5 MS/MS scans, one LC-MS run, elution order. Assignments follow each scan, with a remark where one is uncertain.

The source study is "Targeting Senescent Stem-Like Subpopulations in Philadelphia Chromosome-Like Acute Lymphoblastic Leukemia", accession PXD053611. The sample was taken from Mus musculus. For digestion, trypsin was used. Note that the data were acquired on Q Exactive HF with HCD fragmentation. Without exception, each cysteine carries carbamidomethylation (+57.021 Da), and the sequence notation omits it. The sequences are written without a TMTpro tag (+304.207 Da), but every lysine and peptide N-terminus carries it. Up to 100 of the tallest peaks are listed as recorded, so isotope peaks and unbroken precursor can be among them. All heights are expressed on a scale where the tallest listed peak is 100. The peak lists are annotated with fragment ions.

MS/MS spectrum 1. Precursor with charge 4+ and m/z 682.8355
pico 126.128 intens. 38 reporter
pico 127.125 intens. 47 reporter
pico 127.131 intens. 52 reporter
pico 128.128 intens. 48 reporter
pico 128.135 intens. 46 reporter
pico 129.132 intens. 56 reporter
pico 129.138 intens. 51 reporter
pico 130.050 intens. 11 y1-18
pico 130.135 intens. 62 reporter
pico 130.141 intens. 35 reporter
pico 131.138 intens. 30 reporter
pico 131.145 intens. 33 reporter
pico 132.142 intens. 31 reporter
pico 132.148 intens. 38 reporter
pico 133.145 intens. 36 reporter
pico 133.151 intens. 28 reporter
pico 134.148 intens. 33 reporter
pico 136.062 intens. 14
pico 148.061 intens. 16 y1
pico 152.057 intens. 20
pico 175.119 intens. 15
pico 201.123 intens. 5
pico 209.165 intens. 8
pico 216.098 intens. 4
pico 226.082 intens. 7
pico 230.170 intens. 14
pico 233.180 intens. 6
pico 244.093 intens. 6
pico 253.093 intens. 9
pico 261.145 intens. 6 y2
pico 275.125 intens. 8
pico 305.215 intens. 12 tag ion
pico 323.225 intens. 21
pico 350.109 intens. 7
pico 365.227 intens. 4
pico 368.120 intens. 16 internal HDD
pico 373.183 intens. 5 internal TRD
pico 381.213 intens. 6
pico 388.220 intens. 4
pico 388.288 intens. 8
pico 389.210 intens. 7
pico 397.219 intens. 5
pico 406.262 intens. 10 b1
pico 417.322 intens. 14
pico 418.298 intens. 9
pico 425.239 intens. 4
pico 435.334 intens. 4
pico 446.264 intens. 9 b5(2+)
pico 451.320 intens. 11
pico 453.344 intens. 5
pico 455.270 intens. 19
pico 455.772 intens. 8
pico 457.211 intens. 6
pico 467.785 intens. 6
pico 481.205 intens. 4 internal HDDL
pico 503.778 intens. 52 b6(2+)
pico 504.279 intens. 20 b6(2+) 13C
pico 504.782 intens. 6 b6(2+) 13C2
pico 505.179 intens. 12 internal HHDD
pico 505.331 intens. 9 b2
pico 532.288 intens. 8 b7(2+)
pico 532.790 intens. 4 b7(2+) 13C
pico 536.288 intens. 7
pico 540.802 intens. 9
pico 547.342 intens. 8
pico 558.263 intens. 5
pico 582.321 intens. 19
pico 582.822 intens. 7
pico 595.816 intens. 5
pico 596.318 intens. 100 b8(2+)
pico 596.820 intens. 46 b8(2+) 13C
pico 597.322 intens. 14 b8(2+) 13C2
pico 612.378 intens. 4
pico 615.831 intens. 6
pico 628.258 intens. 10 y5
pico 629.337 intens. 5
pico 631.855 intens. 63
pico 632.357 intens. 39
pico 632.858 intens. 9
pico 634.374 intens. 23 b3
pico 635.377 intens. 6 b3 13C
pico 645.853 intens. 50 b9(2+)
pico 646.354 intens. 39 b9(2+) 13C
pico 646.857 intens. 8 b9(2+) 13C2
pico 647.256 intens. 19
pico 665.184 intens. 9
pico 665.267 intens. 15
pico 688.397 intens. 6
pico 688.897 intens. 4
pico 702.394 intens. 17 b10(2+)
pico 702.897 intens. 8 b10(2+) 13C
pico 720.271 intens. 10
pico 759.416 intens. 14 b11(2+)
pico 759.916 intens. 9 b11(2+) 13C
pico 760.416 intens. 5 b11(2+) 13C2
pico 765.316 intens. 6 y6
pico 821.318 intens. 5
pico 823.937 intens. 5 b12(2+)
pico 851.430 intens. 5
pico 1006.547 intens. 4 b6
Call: TVETRDGQVINETSQHHDDLE isolated at M+1 (99%)
Elemental formula: C106[13C]7H180N32[15N]2O44
Share of listed intensity explained: 70%
Order taken from the database: T4-R5, T13-Q15, H17-D19

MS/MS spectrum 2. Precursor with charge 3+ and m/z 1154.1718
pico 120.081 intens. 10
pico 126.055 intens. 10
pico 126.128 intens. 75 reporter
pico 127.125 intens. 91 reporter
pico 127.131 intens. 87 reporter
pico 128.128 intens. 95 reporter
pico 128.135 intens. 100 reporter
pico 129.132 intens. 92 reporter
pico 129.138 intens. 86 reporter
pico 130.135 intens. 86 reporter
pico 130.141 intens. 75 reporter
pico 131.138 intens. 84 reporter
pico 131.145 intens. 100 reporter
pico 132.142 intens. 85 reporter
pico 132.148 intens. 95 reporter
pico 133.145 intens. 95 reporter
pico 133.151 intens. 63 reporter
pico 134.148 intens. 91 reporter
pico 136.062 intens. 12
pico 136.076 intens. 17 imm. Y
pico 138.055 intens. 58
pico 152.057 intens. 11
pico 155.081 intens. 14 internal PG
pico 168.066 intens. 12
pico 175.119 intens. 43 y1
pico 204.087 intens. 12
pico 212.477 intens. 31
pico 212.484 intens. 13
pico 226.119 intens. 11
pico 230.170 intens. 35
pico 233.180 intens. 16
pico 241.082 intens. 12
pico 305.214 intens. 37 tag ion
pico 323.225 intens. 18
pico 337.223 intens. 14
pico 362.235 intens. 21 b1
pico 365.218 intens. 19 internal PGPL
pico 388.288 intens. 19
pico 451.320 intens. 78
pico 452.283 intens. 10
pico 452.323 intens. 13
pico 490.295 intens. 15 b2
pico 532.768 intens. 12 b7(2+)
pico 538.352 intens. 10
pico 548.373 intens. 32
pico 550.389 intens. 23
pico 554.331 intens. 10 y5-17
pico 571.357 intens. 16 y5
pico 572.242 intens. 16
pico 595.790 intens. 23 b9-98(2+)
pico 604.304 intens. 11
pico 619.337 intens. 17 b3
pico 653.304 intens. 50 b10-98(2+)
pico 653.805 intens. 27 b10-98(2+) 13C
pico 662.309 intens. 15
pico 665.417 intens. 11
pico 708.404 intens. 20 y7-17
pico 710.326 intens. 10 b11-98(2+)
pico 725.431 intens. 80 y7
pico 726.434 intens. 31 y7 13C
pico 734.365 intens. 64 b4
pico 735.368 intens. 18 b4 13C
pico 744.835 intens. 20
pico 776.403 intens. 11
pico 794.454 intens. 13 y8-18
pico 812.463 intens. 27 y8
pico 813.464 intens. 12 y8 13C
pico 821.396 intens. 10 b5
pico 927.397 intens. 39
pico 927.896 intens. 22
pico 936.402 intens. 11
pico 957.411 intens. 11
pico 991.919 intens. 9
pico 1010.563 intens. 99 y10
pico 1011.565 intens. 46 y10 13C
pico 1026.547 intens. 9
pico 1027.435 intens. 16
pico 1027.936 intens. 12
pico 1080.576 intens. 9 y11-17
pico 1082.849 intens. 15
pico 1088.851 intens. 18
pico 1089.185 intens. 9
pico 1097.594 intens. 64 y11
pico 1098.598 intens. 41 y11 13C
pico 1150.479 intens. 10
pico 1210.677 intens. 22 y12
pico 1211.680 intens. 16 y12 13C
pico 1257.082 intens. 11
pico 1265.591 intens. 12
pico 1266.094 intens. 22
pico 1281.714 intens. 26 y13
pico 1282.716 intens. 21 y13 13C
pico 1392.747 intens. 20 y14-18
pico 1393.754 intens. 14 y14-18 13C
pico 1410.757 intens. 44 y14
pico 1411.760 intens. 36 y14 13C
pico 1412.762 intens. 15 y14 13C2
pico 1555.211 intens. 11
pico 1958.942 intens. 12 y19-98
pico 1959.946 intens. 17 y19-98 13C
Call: GQEDSSRGS[Phospho]DNS[Phospho]SYDEALSPTSPGPLSVR isolated at M+1 (40%) or GQEDSSRGS[Phospho]DNSS[Phospho]YDEALSPTSPGPLSVR isolated at M+1 (35%) or GQEDSSRGS[Phospho]DNSSY[Phospho]DEALSPTSPGPLSVR isolated at M+1 (15%)
The peaks do not settle the modification site.

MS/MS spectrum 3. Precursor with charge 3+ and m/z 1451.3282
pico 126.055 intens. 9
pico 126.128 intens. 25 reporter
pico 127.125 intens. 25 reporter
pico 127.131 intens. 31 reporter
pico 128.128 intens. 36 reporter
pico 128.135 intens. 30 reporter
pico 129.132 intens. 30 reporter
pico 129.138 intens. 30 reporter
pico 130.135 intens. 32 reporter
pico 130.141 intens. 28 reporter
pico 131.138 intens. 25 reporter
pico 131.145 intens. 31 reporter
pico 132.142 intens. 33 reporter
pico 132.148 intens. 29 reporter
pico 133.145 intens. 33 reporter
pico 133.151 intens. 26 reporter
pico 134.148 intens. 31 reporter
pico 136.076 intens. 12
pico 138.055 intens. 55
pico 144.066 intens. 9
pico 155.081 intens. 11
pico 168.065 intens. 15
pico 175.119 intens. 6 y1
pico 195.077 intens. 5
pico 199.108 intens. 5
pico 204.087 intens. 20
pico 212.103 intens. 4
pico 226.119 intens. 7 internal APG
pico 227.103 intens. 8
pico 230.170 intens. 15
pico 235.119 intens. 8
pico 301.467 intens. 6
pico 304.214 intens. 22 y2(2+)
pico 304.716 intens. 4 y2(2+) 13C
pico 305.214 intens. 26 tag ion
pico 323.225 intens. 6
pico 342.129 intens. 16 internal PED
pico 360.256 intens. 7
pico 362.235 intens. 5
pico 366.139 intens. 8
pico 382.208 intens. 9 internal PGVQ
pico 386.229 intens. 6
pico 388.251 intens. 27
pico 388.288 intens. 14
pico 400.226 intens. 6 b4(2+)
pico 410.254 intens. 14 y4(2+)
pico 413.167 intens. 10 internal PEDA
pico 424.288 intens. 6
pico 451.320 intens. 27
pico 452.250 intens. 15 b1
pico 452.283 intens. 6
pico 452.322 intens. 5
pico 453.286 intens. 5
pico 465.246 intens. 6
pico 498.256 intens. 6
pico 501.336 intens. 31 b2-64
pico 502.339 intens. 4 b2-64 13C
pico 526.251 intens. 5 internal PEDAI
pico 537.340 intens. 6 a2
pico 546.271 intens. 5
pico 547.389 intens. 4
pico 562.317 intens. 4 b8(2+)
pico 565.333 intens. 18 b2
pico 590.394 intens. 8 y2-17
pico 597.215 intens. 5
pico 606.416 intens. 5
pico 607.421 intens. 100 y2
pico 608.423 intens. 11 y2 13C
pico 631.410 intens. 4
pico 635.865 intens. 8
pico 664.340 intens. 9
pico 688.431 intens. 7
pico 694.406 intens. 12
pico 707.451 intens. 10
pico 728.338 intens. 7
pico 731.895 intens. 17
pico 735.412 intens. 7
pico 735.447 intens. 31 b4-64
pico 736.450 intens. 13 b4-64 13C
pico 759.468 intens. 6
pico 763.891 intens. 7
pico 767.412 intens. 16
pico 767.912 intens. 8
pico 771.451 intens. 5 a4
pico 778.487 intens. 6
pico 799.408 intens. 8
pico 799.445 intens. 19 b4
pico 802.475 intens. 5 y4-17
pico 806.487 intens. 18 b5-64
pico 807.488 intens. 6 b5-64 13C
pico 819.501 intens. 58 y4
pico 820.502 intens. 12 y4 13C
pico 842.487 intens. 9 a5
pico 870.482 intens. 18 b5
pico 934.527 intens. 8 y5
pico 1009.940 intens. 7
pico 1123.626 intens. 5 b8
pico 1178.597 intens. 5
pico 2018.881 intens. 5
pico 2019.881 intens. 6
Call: M[Oxidation]LPHAPGVQMQAIPEDAIPEES[Phospho]GDEDEEDPDKR isolated at M+2 (45%) or M[Oxidation]LPHAPGVQMQ[Deamidated]AIPEDAIPEES[Phospho]GDEDEEDPDKR isolated at M+1 (25%) or M[Oxidation]LPHAPGVQ[Deamidated]MQAIPEDAIPEES[Phospho]GDEDEEDPDKR isolated at M+1 (20%)
A deamidated peptide is hard to tell from a heavier isotope of the unmodified one.

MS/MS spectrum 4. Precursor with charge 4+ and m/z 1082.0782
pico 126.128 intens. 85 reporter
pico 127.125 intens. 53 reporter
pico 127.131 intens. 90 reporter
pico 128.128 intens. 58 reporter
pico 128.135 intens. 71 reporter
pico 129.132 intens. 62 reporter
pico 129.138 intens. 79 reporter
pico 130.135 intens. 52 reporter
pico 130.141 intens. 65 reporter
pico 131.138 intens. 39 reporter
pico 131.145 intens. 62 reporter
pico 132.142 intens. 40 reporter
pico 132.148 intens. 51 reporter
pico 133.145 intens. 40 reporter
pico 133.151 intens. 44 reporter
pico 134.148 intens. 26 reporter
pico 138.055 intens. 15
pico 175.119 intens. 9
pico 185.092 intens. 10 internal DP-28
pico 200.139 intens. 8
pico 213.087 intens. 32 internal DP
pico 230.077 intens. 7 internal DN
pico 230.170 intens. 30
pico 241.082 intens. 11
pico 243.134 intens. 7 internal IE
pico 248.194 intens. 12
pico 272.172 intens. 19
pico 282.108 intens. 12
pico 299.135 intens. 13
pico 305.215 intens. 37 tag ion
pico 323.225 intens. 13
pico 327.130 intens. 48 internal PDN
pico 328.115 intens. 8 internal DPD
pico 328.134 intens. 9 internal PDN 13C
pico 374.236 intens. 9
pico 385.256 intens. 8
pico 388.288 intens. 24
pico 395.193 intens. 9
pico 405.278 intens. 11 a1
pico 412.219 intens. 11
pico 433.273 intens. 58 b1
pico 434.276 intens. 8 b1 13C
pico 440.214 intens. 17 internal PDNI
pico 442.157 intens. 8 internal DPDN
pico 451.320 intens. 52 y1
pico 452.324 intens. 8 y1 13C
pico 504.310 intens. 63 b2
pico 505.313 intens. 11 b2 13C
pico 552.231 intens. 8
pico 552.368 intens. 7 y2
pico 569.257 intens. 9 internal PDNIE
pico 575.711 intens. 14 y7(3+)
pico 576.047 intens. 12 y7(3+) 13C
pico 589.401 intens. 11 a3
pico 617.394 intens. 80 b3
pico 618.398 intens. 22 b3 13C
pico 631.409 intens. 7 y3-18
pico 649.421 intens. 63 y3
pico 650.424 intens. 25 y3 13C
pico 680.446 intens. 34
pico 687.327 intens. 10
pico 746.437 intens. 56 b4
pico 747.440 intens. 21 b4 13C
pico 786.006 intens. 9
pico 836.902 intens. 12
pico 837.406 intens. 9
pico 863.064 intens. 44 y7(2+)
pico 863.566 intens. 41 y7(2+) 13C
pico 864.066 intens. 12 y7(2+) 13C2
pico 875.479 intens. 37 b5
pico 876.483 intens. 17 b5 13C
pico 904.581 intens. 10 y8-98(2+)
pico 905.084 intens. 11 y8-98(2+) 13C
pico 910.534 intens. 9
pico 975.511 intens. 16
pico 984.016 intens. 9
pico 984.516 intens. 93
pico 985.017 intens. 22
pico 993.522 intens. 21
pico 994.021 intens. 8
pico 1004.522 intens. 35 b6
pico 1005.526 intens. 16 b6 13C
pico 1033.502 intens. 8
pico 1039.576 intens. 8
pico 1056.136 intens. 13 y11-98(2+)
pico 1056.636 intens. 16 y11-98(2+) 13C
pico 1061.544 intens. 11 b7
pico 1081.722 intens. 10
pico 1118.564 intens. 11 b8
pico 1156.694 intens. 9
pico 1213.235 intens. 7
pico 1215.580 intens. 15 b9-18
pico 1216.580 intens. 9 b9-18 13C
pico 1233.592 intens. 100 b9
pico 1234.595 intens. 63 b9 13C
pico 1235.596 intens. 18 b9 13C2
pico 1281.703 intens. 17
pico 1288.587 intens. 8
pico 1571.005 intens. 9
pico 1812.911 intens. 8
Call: QAIEEEGGDPDNIELTVSTDT[Phospho]PNKKPTK isolated at M+2 (85%) or QAIEEEGGDPDNIELTVS[Phospho]TDTPNKKPTK isolated at M+2 (10%) or QAIEEEGGDPDNIELTVST[Phospho]DTPNKKPTK isolated at M+2 (5%)
The peaks do not settle the modification site.
Elemental formula: C159[13C]28H309N38[15N]8O66P
Share of listed intensity explained: 79%
Order taken from the database: P10-T21, P22-K25

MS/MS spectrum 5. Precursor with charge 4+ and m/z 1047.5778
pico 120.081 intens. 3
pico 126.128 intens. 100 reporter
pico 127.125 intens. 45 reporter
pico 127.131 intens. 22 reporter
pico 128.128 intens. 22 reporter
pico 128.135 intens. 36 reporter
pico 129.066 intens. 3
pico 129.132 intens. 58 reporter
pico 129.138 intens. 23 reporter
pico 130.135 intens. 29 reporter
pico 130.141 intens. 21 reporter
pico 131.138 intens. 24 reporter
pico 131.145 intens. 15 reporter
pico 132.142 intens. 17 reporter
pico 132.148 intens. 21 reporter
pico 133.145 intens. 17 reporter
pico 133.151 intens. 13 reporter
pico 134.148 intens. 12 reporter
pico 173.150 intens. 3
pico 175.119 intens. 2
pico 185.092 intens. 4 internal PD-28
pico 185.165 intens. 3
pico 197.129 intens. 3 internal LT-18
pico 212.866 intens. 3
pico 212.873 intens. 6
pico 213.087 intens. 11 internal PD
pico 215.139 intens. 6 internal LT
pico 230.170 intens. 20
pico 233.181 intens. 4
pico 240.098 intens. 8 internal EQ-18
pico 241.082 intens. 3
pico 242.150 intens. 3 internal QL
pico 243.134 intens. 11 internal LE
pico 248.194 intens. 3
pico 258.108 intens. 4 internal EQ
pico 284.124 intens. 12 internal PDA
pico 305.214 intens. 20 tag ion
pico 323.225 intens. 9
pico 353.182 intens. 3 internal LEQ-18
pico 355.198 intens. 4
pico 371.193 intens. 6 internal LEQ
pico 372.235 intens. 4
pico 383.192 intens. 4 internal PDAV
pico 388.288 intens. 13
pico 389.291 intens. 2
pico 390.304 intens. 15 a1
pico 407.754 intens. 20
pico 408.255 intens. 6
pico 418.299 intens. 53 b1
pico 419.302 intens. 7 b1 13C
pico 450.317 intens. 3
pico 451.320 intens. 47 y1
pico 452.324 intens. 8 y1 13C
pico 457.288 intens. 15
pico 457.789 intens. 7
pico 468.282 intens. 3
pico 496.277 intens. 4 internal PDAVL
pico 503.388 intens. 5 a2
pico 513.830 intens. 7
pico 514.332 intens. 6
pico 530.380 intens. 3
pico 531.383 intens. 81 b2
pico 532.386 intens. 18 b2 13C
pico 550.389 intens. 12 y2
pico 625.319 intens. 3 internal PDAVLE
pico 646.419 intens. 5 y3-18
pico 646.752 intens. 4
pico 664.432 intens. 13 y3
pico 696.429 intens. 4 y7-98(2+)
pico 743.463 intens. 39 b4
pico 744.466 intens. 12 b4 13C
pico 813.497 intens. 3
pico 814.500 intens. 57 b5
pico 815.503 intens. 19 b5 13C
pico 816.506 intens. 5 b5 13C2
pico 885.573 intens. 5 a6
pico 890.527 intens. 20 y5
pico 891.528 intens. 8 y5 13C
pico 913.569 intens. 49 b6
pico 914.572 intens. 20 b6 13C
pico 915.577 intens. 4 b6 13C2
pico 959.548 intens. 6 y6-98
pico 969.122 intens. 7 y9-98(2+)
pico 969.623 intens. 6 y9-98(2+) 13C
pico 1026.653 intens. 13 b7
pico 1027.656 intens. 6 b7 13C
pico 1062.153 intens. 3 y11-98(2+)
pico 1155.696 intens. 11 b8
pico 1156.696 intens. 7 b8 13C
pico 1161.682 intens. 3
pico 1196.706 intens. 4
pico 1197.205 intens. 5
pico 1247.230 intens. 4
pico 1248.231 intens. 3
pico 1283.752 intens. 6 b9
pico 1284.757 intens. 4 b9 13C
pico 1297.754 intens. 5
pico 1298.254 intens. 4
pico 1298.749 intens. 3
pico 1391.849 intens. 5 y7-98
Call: LLPDAVLEQLTTAS[Phospho]EADIKKS[Phospho]PENVK isolated at M+1 (45%) or LLPDAVLEQLTT[Phospho]ASEADIKKS[Phospho]PENVK isolated at M+1 (30%) or LLPDAVLEQLT[Phospho]TASEADIKKS[Phospho]PENVK isolated at M+1 (25%)
The peaks do not settle the modification site.